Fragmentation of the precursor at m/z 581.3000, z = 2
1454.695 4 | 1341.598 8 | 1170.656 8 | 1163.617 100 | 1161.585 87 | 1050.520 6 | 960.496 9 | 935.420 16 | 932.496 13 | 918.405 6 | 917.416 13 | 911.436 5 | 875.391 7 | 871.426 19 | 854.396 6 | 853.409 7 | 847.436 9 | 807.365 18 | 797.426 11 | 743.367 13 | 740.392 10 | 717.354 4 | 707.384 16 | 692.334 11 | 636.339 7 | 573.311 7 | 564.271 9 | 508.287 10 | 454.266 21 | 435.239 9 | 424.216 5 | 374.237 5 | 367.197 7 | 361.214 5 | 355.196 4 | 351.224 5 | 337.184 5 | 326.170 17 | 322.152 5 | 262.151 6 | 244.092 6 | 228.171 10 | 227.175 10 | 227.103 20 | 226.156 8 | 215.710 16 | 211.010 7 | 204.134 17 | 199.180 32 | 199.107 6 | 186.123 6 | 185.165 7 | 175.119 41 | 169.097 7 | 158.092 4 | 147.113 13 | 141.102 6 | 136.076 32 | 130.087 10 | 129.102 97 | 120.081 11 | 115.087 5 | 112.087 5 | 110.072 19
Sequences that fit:
#1 LLQDQELM(+15.99)R (0.99)
Calculated mass: 1160.5860 Da | Matched intensity: 32% | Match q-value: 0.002 | Protein match: V-type proton ATPase subunit C (VatpC, C6ZDC2) | Location: 274-282 | Organism: Brachypodium distachyon | Precursor neutral mass: 1160.585 Da
Peak assignments: 175.119 is y1 +R | 322.152 is y2 +M(+15.99) | 435.239 is y3 +L | 564.271 is y4 +E | 692.334 is y5 +Q | 807.365 is y6 +D | 935.420 is y7 +Q | 227.175 is b2 +LL | 158.092 is y1-NH3 | 743.367 is y6-CH4SO | 871.426 is y7-CH4SO | 917.416 is y7-H2O | 918.405 is y7-NH3 | 199.180 is a2 | 1161.585 is prec | 112.087 is imm R-NH3

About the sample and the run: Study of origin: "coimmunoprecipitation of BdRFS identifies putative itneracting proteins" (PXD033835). Organism: Brachypodium distachyon. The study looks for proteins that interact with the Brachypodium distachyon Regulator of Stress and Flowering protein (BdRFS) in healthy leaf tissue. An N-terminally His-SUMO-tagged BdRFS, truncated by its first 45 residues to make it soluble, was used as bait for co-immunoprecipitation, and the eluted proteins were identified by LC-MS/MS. Experimental condition: material: leaf; health: healthy; extract: co-immunoprecipitation eluate, in-gel trypsin digest. Digested with trypsin. The experiment used Q Exactive HF as its mass spectrometer. Fragments with a clear isotope pattern were recalculated as singly charged ions.